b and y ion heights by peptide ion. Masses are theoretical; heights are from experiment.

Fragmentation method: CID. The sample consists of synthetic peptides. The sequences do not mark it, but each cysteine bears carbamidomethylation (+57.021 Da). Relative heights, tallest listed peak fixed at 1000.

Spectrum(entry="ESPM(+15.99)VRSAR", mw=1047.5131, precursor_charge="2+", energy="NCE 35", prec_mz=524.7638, msms=[(175.119, 49, "y1"), (217.082, 42, "b2"), (245.148, 54, "y4 2+"), (246.156, 45, "y2"), (294.682, 12, "y5 2+"), (314.135, 17, "b3"), (333.188, 35, "y3"), (368.200, 42, "y6 2+"), (460.243, 1000, "y8 2+"), (489.289, 195, "y4"), (560.238, 59, "b5"), (588.358, 35, "y5"), (716.340, 73, "b6"), (735.393, 24, "y6"), (803.372, 26, "b7"), (832.446, 4, "y7"), (874.409, 34, "b8"), (919.478, 81, "y8")])

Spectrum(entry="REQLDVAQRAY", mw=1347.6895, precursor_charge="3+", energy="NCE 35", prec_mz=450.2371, msms=[(182.081, 169, "y1"), (207.608, 4, "b3 2+"), (253.118, 42, "y2"), (264.150, 16, "b4 2+"), (269.143, 62, "y4 2+"), (286.151, 17, "b2"), (304.661, 284, "y5 2+"), (321.664, 134, "b5 2+"), (354.195, 237, "y6 2+"), (371.198, 409, "b6 2+"), (406.717, 626, "b7 2+"), (409.219, 146, "y3"), (411.709, 48, "y7 2+"), (414.210, 62, "b3"), (468.251, 8, "y8 2+"), (470.746, 57, "b8 2+"), (527.294, 65, "b4"), (532.280, 1, "y9 2+"), (537.278, 630, "y4"), (548.797, 180, "b9 2+"), (584.315, 1000, "b10 2+"), (608.315, 461, "y5"), (642.321, 335, "b5"), (707.383, 86, "y6"), (741.389, 250, "b6"), (812.426, 26, "b7"), (822.410, 18, "y7")])

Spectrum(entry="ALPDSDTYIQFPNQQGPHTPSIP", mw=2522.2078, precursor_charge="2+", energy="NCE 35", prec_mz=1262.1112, msms=[(397.208, 16, "b4"), (413.239, 20, "y4"), (484.240, 9, "b5"), (514.287, 11, "y5"), (588.294, 3, "y11 2+"), (599.267, 28, "b6"), (651.346, 32, "y6"), (700.315, 59, "b7"), (710.354, 6, "y13 2+"), (748.399, 40, "y7"), (774.384, 47, "y14 2+"), (805.420, 175, "y8"), (830.926, 17, "y15 2+"), (863.378, 216, "b8"), (933.479, 27, "y9"), (962.981, 13, "y17 2+"), (976.462, 455, "b9"), (1005.471, 4, "b18 2+"), (1055.995, 69, "b19 2+"), (1061.537, 52, "y10"), (1064.011, 80, "y19 2+"), (1104.521, 582, "b10"), (1104.521, 582, "b20 2+"), (1121.524, 49, "y20 2+"), (1175.580, 61, "y11"), (1226.593, 7, "y22 2+"), (1251.589, 315, "b11"), (1272.633, 948, "y12"), (1348.642, 17, "b12"), (1419.702, 1000, "y13"), (1462.685, 48, "b13"), (1547.760, 375, "y14"), (1590.743, 42, "b14"), (1660.844, 277, "y15"), (1718.802, 168, "b15"), (1775.823, 49, "b16"), (1823.907, 58, "y16"), (1924.955, 49, "y17")])

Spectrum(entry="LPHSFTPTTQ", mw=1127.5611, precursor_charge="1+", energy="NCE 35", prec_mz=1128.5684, msms=[(348.203, 4, "b3"), (349.172, 1, "y3"), (435.235, 6, "b4"), (446.225, 54, "y4"), (547.272, 29, "y5"), (582.303, 17, "b5"), (683.351, 111, "b6"), (694.341, 16, "y6"), (780.404, 3, "b7"), (781.373, 31, "y7"), (881.452, 17, "b8"), (918.432, 1000, "y8"), (982.499, 109, "b9"), (1015.484, 28, "y9")])

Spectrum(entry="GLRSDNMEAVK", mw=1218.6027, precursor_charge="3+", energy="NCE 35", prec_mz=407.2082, msms=[(147.113, 95, "y1"), (159.113, 2, "y3 2+"), (164.111, 2, "b3 2+"), (171.113, 33, "b2"), (207.627, 1, "b4 2+"), (223.634, 20, "y4 2+"), (246.181, 61, "y2"), (265.140, 46, "b5 2+"), (289.154, 181, "y5 2+"), (317.218, 510, "y3"), (322.162, 84, "b6 2+"), (327.214, 26, "b3"), (346.176, 57, "y6 2+"), (387.682, 261, "b7 2+"), (414.246, 28, "b4"), (446.261, 1000, "y4"), (447.205, 188, "y8 2+"), (452.203, 122, "b8 2+"), (487.722, 75, "b9 2+"), (525.256, 350, "y9 2+"), (529.273, 136, "b5"), (537.256, 57, "b10 2+"), (577.301, 337, "y5"), (643.316, 155, "b6"), (691.344, 36, "y6"), (774.356, 48, "b7"), (806.371, 1, "y7"), (893.403, 1, "y8"), (903.399, 3, "b8"), (974.436, 17, "b9")])

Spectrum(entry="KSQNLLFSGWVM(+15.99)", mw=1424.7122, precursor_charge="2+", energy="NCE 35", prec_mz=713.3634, msms=[(216.134, 15, "b2"), (265.122, 391, "y2"), (344.193, 30, "b3"), (416.240, 4, "b7 2+"), (451.201, 105, "y3"), (458.236, 27, "b4"), (488.267, 5, "b9 2+"), (508.222, 193, "y4"), (571.320, 426, "b5"), (581.306, 117, "b10 2+"), (595.254, 766, "y5"), (630.840, 264, "b11 2+"), (684.404, 1000, "b6"), (742.323, 877, "y6"), (831.472, 980, "b7"), (855.407, 552, "y7"), (918.504, 346, "b8"), (968.491, 79, "y8"), (975.526, 138, "b9"), (1082.534, 55, "y9"), (1161.605, 693, "b10"), (1210.593, 25, "y10"), (1260.674, 861, "b11"), (1297.625, 6, "y11")])

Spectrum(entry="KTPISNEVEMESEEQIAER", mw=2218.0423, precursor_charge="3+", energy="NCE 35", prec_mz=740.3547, msms=[(230.150, 20, "b2"), (304.162, 288, "y2"), (327.203, 13, "b3"), (373.196, 15, "y6 2+"), (375.199, 580, "y3"), (435.240, 23, "b8 2+"), (437.717, 39, "y7 2+"), (440.287, 63, "b4"), (481.233, 112, "y8 2+"), (488.283, 405, "y4"), (527.319, 106, "b5"), (565.282, 108, "b10 2+"), (611.274, 216, "y10 2+"), (616.341, 523, "y5"), (629.803, 516, "b11 2+"), (641.362, 116, "b6"), (673.319, 214, "b12 2+"), (675.796, 380, "y11 2+"), (725.330, 338, "y12 2+"), (745.384, 79, "y6"), (770.404, 168, "b7"), (789.851, 17, "y13 2+"), (802.361, 438, "b14 2+"), (846.873, 12, "y14 2+"), (866.391, 487, "b15 2+"), (869.473, 222, "b8"), (874.427, 142, "y7"), (890.389, 48, "y15 2+"), (922.933, 862, "b16 2+"), (958.451, 1000, "b17 2+"), (961.458, 419, "y8"), (998.515, 142, "b9"), (1022.973, 846, "b18 2+"), (1045.981, 234, "y18 2+"), (1090.501, 217, "y9"), (1129.556, 80, "b10"), (1258.598, 108, "b11"), (1345.630, 29, "b12"), (1350.584, 39, "y11"), (1449.653, 15, "y12"), (1474.673, 8, "b13"), (1603.716, 27, "b14")])

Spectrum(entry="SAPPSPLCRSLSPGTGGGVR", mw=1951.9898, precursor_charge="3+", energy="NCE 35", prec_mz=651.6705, msms=[(223.130, 2, "y5 2+"), (256.129, 33, "b3"), (274.187, 13, "y2"), (302.164, 15, "y7 2+"), (331.209, 15, "y3"), (350.690, 119, "y8 2+"), (353.182, 23, "b4"), (388.230, 16, "y4"), (394.206, 114, "y9 2+"), (440.214, 57, "b5"), (445.252, 42, "y5"), (450.749, 16, "y10 2+"), (494.265, 19, "y11 2+"), (527.261, 31, "b10 2+"), (537.267, 46, "b6"), (546.299, 38, "y6"), (572.315, 41, "y12 2+"), (583.803, 239, "b11 2+"), (603.321, 35, "y7"), (627.319, 416, "b12 2+"), (675.845, 25, "b13 2+"), (700.374, 192, "y8"), (704.356, 69, "b14 2+"), (754.880, 56, "b15 2+"), (757.399, 194, "y15 2+"), (783.391, 17, "b16 2+"), (787.406, 117, "y9"), (800.915, 46, "y16 2+"), (810.381, 25, "b8"), (811.901, 18, "b17 2+"), (840.412, 62, "b18 2+"), (849.441, 1000, "y17 2+"), (889.946, 32, "b19 2+"), (897.968, 989, "y18 2+"), (900.490, 38, "y10"), (933.486, 8, "y19 2+"), (966.483, 7, "b9"), (987.522, 14, "y11"), (1053.515, 2, "b10"), (1143.623, 1, "y12"), (1166.599, 43, "b11"), (1253.631, 32, "b12"), (1565.774, 3, "b16"), (1679.817, 2, "b18")])

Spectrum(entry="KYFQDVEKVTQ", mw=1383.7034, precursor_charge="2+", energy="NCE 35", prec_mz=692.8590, msms=[(248.124, 363, "y2"), (292.166, 89, "b2"), (302.669, 2, "y5 2+"), (347.193, 65, "y3"), (352.203, 6, "y6 2+"), (391.198, 91, "b6 2+"), (439.234, 96, "b3"), (455.719, 30, "b7 2+"), (475.287, 215, "y4"), (547.280, 325, "y9 2+"), (567.293, 86, "b4"), (569.301, 397, "b9 2+"), (604.330, 300, "y5"), (619.824, 1000, "b10 2+"), (628.812, 268, "y10 2+"), (682.320, 454, "b5"), (703.398, 204, "y6"), (781.388, 303, "b6"), (818.425, 269, "y7"), (910.430, 470, "b7"), (946.484, 118, "y8"), (1038.526, 451, "b8"), (1093.552, 394, "y9"), (1137.594, 870, "b9"), (1238.642, 423, "b10"), (1256.616, 320, "y10")])

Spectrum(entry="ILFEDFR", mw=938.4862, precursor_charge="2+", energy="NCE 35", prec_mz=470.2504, msms=[(175.119, 7, "y1"), (227.175, 262, "b2"), (283.632, 1, "y4 2+"), (322.187, 62, "y2"), (357.166, 76, "y5 2+"), (374.244, 37, "b3"), (413.708, 19, "y6 2+"), (437.214, 42, "y3"), (503.286, 16, "b4"), (566.257, 105, "y4"), (618.313, 45, "b5"), (713.325, 1000, "y5"), (765.382, 3, "b6"), (826.409, 44, "y6")])